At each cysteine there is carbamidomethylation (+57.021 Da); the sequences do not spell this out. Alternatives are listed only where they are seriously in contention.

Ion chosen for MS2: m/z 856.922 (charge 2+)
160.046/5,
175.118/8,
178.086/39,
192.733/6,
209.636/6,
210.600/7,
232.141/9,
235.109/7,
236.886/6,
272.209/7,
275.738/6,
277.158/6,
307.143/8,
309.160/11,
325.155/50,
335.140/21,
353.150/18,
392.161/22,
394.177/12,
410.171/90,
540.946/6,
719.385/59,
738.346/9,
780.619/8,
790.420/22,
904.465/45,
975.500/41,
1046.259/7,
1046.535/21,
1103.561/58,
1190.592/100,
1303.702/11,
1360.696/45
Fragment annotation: 175.118: y1, 178.086: a1, 232.141: y2, 325.155: a2, 335.140: b2-H2O, 353.150: b2, 392.161: b3-H2O, 410.171: b3, 719.385: y6, 738.346: b7, 790.420: y7, 904.465: y8, 975.500: y9, 1046.535: y10, 1103.561: y11, 1190.592: y12, 1360.696: y14
First choice: (+42.01)-YFGLSGAANAPYNLGR (low)
Precursor neutral mass: 1711.829 Da

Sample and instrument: Sample from Flavobacterium johnsoniae UW101. Sample details: strain: UW101; extract: SDS-PAGE gel bands, trypsin digest. The proteins were cleaved with trypsin. Measured on Orbitrap Fusion Lumos.